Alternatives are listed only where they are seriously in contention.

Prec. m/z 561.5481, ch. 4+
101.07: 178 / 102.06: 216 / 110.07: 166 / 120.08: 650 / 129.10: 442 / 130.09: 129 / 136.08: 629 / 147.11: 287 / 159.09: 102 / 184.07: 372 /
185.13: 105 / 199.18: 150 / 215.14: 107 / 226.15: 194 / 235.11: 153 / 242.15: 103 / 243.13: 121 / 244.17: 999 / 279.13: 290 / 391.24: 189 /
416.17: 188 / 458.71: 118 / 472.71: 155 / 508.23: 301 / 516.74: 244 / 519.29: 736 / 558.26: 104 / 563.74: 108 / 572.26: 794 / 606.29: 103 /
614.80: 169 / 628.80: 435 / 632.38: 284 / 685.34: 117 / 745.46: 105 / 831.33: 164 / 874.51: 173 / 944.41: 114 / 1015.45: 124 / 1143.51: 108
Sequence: YGKDDDHIAQIIELLGAFPK - near certain
PTMs: none; Elemental formula: C103H159N25O31; Calculated monoisotopic mass: 2242.1634 Da; Precursor error: -0.0 ppm; Matched intensity: 82%; Backbone bonds with an ion: 12 of 19; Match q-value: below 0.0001; Protein match: non-specific serine/threonine protein kinase (NCU09202, V5IR68); Protein's organism: Neurospora crassa; Observed mass: 2242.163 Da; Order taken from the database: Y1-H7, G16-A17
Marked peaks: 147.11 y1, 244.17 y2, 391.24 y3, 519.29 y5, 632.38 y6, 745.46 y7, 874.51 y8, 831.33 b7, 416.17 b7++, 944.41 b8, 472.71 b8++, 1015.45 b9, 508.23 b9++, 1143.51 b10, 572.26 b10++, 628.80 b11++, 685.34 b12++, 129.10 y1-H2O, 130.09 y1-NH3, 226.15 y2-H2O, 563.74 b10-NH3++, 185.13 internal IA, 215.14 internal IE-CO, 242.15 internal QI, 243.13 internal IE, 101.07 immonium Q, 102.06 immonium E, 110.07 immonium H, 120.08 immonium F, 136.08 immonium Y

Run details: Sampled organism(s): Neurospora crassa. Sample details: strain: FGSC 2489; genotype: wild type; medium: Vogel's salts, pre-grown on 2% sucrose; treatment: D-galacturonic acid + L-rhamnose; dose: 1 mM each; time: 2 minute. The proteins had been digested by trypsin. Run on Q Exactive.